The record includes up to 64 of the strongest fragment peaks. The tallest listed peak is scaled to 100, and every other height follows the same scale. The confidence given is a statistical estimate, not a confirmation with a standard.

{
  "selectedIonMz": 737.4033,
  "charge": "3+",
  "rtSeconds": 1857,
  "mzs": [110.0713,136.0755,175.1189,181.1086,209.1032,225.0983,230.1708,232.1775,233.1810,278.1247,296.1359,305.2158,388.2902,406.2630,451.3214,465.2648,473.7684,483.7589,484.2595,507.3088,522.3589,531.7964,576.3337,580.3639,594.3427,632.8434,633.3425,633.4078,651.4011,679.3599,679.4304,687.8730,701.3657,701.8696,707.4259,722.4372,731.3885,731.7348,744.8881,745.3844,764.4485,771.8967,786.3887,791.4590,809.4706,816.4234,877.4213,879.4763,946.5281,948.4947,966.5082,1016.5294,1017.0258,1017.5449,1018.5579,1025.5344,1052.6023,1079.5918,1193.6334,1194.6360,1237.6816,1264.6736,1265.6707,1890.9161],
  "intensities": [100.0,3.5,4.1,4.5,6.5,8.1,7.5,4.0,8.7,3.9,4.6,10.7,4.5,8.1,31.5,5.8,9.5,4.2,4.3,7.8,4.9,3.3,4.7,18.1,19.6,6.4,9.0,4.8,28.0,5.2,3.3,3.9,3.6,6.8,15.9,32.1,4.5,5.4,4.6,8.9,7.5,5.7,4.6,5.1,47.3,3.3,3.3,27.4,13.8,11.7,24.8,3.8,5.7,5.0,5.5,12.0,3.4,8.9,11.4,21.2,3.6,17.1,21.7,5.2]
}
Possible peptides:
* (+304.21)-TTSLGDSLNAHSAAEK(+304.21) (prob. 0.99)
Modified residues: a TMTpro tag on the N-terminus and a TMTpro tag on K16
Theoretical neutral mass: 2209.1836 Da
Precursor mass error: +2.0 ppm
Share of listed intensity explained: 75%
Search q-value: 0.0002
From protein: Protein Shroom2 (SHROOM2, Q13796)
Protein's organism: Homo sapiens
Observed mass: 2209.188 Da
Residues the ladder does not order: none
Identified fragments: immonium H (110.0713), internal AH-CO (181.1086), internal AH (209.1032), internal HS (225.0983), internal AHS-H2O (278.1247), internal AHS (296.1359), intact tag (305.2158), b1 (406.2630), y1 (451.3214), y6^2 (473.7684), b2 (507.3088), b3-H2O (576.3337), y2 (580.3639), b3 (594.3427), y3 (651.4011), a4 (679.4304), b11^2 (701.3657), b4 (707.4259), y4 (722.4372), precursor-NH3^3 (731.7348), b12^2 (744.8881), b5 (764.4485), b13-NH3^2 (771.8967), y5-H2O (791.4590), y5 (809.4706), b6 (879.4763), y6 (946.5281), b7-H2O (948.4947), b7 (966.5082), b8 (1079.5918), b9 (1193.6334), b10 (1264.6736), b10 13C (1265.6707)

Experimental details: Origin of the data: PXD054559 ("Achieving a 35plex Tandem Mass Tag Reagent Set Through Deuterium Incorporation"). Sample source (organism): Homo sapiens. Conditions of this sample: material: cells. Digestion protease: trypsin. The technique used to fragment the peptides was HCD.